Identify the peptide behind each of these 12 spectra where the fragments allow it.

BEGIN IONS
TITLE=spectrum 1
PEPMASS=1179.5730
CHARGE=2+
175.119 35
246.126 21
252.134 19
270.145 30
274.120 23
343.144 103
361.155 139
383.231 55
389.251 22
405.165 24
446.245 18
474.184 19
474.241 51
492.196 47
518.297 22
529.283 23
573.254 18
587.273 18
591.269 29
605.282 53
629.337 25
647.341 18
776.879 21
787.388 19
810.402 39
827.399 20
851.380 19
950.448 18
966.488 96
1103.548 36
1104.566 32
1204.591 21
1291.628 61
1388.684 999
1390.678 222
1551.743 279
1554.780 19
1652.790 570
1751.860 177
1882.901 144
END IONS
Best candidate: LSC[+57.0215]IMVTYPSTHGVYEETIR picked at isotope +2, 99%
Labelled peaks: 175.119: y1, 389.251: y3, 518.297: y4, 647.341: y5, 810.402: y6, 966.488: y8, 1103.548: y9, 1204.591: y10, 1291.628: y11, 1388.684: y12, 1551.743: y13, 1652.790: y14, 1751.860: y15, 1882.901: y16, 361.155: b3, 474.241: b4, 605.282: b5, 343.144: b3-H2O, 587.273: b5-H2O, 787.388: b7-H2O, 950.448: b8-H2O, 446.245: a4, 246.126: C[+57.0215]I-CO internal, 274.120: C[+57.0215]I internal, 405.165: C[+57.0215]IM internal, 492.196: SC[+57.0215]IM internal

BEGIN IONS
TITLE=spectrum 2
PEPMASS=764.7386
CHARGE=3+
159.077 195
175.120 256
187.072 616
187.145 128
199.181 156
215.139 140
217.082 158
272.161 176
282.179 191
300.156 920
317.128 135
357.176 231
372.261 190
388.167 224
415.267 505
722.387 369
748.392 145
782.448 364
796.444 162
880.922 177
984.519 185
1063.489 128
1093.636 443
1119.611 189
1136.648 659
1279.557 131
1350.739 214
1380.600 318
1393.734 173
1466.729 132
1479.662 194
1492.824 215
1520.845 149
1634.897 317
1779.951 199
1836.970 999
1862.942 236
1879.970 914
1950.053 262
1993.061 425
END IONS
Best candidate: GEILGGMAAVEQPEKPAAQPK[+43.0058]K, 40%
Labelled peaks: 415.267: y3, 272.161: y4(2+), 782.448: y7, 1136.648: y10, 1393.734: y12, 1492.824: y13, 1634.897: y15, 1879.970: y18, 1993.061: y19, 187.072: b2, 300.156: b3, 1119.611: y10-NH3, 1862.942: y18-NH3, 159.077: a2, 317.128: GGMA internal, 357.176: VEQ internal

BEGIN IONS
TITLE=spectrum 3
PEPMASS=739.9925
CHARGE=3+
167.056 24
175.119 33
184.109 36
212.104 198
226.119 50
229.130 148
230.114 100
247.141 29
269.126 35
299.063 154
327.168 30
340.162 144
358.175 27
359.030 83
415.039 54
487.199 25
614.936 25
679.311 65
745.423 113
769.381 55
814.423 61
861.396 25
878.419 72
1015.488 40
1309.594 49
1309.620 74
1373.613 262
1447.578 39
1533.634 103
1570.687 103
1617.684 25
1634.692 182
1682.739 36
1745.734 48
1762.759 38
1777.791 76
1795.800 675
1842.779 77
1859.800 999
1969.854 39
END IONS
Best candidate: AGTQPQTC[+57.0215]PTC[+57.0215]HGSGQVQM[+15.9949]R picked at isotope +1, 90%
Labelled peaks: 175.119: y1, 878.419: y8, 1015.488: y9, 1373.613: y12, 1533.634: y13, 1634.692: y14, 1762.759: y15, 1859.800: y16, 230.114: b3, 358.175: b4, 814.423: y8-CH4SO, 861.396: y8-NH3, 1309.620: y12-CH4SO, 1570.687: y14-CH4SO, 1617.684: y14-NH3, 1745.734: y15-NH3, 1795.800: y16-CH4SO, 1842.779: y16-NH3, 1969.854: y17-H2O, 212.104: b3-H2O, 340.162: b4-H2O, 226.119: QP internal, 327.168: TQP internal, 487.199: PQTC[+57.0215] internal

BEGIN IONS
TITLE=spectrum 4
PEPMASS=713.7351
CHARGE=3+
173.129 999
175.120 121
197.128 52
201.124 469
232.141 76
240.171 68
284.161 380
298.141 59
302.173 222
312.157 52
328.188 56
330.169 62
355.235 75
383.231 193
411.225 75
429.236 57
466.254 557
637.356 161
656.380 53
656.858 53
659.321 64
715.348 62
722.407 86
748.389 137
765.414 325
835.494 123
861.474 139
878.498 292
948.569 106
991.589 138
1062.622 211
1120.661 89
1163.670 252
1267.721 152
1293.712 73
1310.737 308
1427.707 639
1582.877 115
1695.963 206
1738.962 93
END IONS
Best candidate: SLTVLDTVFTALLQK[+43.0058]PHGR, 90%
Labelled peaks: 175.120: y1, 232.141: y2, 466.254: y4, 637.356: y5, 765.414: y6, 878.498: y7, 991.589: y8, 1062.622: y9, 1163.670: y10, 1310.737: y11, 1738.962: y15, 201.124: b2, 302.173: b3, 748.389: y6-NH3, 861.474: y7-NH3, 1293.712: y11-NH3, 284.161: b3-H2O, 383.231: b4-H2O, 173.129: a2, 312.157: LDT-H2O internal, 328.188: VLD internal, 330.169: LDT internal, 355.235: LLQ internal, 429.236: TVLD internal

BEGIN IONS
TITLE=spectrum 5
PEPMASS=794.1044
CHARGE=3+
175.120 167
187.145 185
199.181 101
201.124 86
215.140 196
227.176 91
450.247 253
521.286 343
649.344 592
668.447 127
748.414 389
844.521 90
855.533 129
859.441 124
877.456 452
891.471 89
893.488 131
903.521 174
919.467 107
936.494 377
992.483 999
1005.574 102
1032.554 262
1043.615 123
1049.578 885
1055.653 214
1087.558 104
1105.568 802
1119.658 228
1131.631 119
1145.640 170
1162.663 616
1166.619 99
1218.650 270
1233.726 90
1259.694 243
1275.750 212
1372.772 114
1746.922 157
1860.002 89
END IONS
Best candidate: K[+43.0058]VTQEHGILLILDEVQAGFAR, 85%; alternatively [+43.0058]-KVTQEHGILLILDEVQAGFAR, 5%
The fragments leave the site open.
Labelled peaks for the leading candidate: 175.120: y1, 450.247: y4, 521.286: y5, 649.344: y6, 748.414: y7, 877.456: y8, 992.483: y9, 1105.568: y10, 1218.650: y11, 936.494: b8, 1049.578: b9, 1162.663: b10, 1275.750: b11, 859.441: y8-H2O, 1087.558: y10-H2O, 919.467: b8-NH3, 1032.554: b9-NH3, 1145.640: b10-NH3, 199.181: IL-CO internal, 201.124: VT internal, 227.176: IL internal

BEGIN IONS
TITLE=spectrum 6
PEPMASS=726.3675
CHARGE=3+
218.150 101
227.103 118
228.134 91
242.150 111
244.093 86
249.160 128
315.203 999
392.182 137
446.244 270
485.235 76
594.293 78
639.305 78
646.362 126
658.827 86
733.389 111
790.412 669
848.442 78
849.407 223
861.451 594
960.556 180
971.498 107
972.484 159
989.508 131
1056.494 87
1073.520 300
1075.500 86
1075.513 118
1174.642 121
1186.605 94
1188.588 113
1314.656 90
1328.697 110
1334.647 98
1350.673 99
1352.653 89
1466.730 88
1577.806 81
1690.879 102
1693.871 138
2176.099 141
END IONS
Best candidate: AGLNEINLPELQAGSSIMPAK with an aluminium ion in place of three protons (+23.958 Da) (unlocalised), 90%
Labelled peaks: 218.150: y2, 315.203: y3, 446.244: y4, 646.362: y6, 733.389: y7, 790.412: y8, 861.451: y9, 989.508: y10, 1328.697: y13, 242.150: b3, 849.407: b8, 1075.500: b10, 1188.588: b11, 971.498: y10-H2O, 972.484: y10-NH3, 227.103: PE internal, 228.134: LN internal

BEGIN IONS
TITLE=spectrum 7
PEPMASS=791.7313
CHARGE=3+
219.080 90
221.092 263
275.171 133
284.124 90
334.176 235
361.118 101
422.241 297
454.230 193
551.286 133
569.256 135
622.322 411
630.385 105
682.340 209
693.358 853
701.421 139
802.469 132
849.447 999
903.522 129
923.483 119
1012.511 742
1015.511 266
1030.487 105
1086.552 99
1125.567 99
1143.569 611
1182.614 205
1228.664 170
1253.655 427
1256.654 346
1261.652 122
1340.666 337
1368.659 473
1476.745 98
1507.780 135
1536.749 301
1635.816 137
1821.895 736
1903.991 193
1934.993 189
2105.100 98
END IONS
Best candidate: YGILGVEM[+57.0215]EAAGIYGVAAEFGAK, 30%
Labelled peaks: 275.171: y3, 422.241: y4, 551.286: y5, 622.322: y6, 693.358: y7, 849.447: y9, 1012.511: y10, 1182.614: y12, 1253.655: y13, 221.092: b2, 334.176: b3

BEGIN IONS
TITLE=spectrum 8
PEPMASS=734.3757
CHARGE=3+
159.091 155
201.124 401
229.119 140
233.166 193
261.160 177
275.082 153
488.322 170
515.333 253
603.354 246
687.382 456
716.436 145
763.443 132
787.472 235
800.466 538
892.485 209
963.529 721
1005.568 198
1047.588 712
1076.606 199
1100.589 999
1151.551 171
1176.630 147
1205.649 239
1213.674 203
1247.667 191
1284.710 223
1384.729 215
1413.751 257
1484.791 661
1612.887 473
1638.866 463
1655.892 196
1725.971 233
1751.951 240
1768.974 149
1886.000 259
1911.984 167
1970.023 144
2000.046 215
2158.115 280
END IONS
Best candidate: DLSWIAQ[+0.9840]HAEPYAIDITVR picked at isotope +2, 60%; alternatively DLSWIAQHAEPYAIDITVR picked at isotope +3, 30%
The 1 Da shift has two readings: isotope or deamidation.
Labelled peaks for the leading candidate: 488.322: y4, 603.354: y5, 716.436: y6, 787.472: y7, 1047.588: y9, 1176.630: y10, 1247.667: y11, 1384.729: y12, 229.119: b2, 201.124: a2, 159.091: W immonium

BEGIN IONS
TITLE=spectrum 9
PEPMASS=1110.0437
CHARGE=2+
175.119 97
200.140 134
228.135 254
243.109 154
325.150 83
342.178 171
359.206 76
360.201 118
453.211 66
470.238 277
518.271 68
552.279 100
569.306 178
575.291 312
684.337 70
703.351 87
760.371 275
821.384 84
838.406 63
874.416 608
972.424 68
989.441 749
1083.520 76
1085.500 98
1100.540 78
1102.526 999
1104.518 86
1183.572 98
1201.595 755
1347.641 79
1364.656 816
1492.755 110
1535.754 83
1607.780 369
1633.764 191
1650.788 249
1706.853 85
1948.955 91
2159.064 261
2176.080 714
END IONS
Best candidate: NLNQVDK[+43.0058]YVLDNGQGGTGQR, 90%
Labelled peaks: 175.119: y1, 360.201: y3, 518.271: y5, 575.291: y6, 703.351: y7, 760.371: y8, 874.416: y9, 989.441: y10, 1102.526: y11, 1201.595: y12, 1364.656: y13, 1535.754: y14, 1650.788: y15, 228.135: b2, 342.178: b3, 470.238: b4, 569.306: b5, 684.337: b6, 972.424: y10-NH3, 1085.500: y11-NH3, 1347.641: y13-NH3, 1633.764: y15-NH3, 325.150: b3-NH3, 453.211: b4-NH3, 552.279: b5-NH3, 838.406: b7-NH3, 1100.540: b9-NH3, 200.140: a2, 243.109: NQ internal

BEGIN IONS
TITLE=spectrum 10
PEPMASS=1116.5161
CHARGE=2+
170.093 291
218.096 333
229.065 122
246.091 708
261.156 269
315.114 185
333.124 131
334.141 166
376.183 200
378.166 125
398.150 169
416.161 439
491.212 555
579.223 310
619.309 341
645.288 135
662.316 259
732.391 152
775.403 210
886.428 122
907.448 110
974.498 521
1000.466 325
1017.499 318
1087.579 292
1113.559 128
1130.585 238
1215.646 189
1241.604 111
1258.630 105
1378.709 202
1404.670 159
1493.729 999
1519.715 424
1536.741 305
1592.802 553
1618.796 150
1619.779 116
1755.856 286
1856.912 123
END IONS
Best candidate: unassigned

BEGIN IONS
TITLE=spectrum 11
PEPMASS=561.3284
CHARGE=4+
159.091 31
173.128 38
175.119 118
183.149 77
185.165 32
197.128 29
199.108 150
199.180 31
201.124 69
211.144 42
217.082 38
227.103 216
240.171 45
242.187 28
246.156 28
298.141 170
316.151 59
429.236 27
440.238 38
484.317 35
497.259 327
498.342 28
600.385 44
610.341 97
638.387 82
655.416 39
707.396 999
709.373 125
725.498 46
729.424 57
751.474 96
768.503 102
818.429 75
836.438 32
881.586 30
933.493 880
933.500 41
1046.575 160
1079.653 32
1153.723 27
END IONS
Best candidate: LKELK[+43.0058]LIDTVIPEPLGGAHR, 90%
Labelled peaks: 175.119: y1, 440.238: y4, 497.259: y5, 610.341: y6, 707.396: y7, 836.438: y8, 933.493: y9, 1046.575: y10, 242.187: b2, 484.317: b4, 655.416: b5, 768.503: b6, 881.586: b7, 818.429: y8-H2O, 638.387: b5-NH3, 751.474: b6-NH3, 1079.653: b9-H2O, 173.128: TV-CO internal, 183.149: IP-CO internal, 199.108: PE-CO internal, 201.124: TV internal, 211.144: IP internal, 217.082: DT internal, 227.103: PE internal, 298.141: DTV-H2O internal, 316.151: DTV internal, 429.236: IDTV internal

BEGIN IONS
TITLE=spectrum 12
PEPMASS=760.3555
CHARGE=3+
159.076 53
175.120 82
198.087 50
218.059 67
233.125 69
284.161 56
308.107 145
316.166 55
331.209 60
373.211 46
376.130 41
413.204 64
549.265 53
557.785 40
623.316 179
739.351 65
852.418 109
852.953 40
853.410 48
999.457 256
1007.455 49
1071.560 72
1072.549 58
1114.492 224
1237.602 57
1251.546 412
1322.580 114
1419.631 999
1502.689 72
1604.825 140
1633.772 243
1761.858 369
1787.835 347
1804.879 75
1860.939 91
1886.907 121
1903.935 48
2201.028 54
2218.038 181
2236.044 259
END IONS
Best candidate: GTGC[+57.0215]VK[+43.0058]ITPAHDFNDYEVGR, 90%
Labelled peaks: 175.120: y1, 331.209: y3, 623.316: y5, 999.457: y8, 1114.492: y9, 1251.546: y10, 1322.580: y11, 1419.631: y12, 1633.772: y14, 1804.879: y15, 1903.935: y16, 159.076: b2, 376.130: b4, 1787.835: y15-NH3, 1886.907: y16-NH3, 198.087: b3-H2O, 218.059: GC[+57.0215] internal

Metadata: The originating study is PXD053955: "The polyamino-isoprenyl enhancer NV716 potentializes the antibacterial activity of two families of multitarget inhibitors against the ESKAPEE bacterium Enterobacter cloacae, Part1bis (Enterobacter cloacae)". The analysed material came from Enterobacter cloacae. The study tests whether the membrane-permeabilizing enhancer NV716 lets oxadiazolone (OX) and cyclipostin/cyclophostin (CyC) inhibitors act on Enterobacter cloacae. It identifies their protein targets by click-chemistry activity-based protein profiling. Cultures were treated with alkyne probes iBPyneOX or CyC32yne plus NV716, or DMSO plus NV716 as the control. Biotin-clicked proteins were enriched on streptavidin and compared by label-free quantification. The protease used was trypsin. These spectra were measured on Q Exactive Plus. Note that fragments of known charge are reported as if singly charged.